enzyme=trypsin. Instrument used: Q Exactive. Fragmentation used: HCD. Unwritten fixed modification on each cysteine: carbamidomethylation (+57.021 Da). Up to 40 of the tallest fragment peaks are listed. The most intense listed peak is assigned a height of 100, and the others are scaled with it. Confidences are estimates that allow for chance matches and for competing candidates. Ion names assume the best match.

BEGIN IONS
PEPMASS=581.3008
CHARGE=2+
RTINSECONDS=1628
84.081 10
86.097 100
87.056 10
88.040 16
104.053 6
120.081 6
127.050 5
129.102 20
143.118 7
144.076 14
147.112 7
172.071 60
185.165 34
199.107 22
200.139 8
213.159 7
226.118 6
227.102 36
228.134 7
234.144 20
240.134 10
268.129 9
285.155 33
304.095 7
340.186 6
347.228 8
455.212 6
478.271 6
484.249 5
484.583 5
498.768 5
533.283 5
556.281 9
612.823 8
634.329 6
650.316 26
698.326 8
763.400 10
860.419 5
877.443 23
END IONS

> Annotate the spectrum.
147.112	y1 +K
234.144	y2 +S
347.228	y3 +I
478.271	y4 +M
650.316	y6 +GD
763.400	y7 +I
877.443	y8 +N
172.071	b2 +NG
285.155	b3 +I
129.102	y1-18
860.419	y8-17
268.129	b3-17
87.056	a1
144.076	a2
200.139	int IN-28
228.134	int IN
304.095	int GDM
84.081	Imm-K-17
86.097	Imm-L/I
88.040	Imm-D
104.053	Imm-M

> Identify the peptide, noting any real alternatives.
NGINIGDMISK, very strong, 99%

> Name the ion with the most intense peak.
The peak at m/z 86.097 is assigned to Imm-L/I, which represents the immonium ion of leucine or isoleucine.

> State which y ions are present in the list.
y1, y2, y3, y4, y6, y7 and y8.

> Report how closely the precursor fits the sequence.
Calculated m/z 581.3003 implies an error of +0.9 ppm.

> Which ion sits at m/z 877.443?
The peak at m/z 877.443 is the ion y8, which here means the last 8 residues (NIGDMISK), charge 1+.